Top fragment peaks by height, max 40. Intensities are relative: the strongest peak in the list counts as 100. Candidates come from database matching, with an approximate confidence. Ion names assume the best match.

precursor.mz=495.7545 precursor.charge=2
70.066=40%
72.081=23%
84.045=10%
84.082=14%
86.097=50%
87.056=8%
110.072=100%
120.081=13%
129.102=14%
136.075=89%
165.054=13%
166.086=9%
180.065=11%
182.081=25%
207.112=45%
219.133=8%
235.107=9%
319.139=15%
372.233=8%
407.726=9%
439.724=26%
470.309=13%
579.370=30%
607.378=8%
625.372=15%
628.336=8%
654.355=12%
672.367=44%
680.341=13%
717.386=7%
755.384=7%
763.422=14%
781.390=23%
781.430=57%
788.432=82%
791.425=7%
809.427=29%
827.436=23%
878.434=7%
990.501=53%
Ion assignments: 182.08 = y1 +Y | 319.14 = y2 +H | 672.37 = b6 | 809.43 = b7 +H | 654.36 = b6-18 | 781.43 = a7 | 990.50 = p | 470.31 = internal-LRVT | 72.08 = immonium V | 86.10 = immonium L/I | 110.07 = immonium H | 136.08 = immonium Y
Leading candidate: SDLRVTHY (90%)
Elemental formula: C43H67N13O14
Calculated mass: 989.4930 Da
Share of listed intensity explained: 51%
Species: Homo sapiens
Order not shown by the fragments: S1-T6

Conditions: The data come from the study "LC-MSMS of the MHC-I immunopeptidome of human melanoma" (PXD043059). The sample material stems from Homo sapiens. Sample conditions: extract: MHC class I immunoprecipitated peptides. Enzyme: none (no digestion step). These spectra were measured on orbitrap.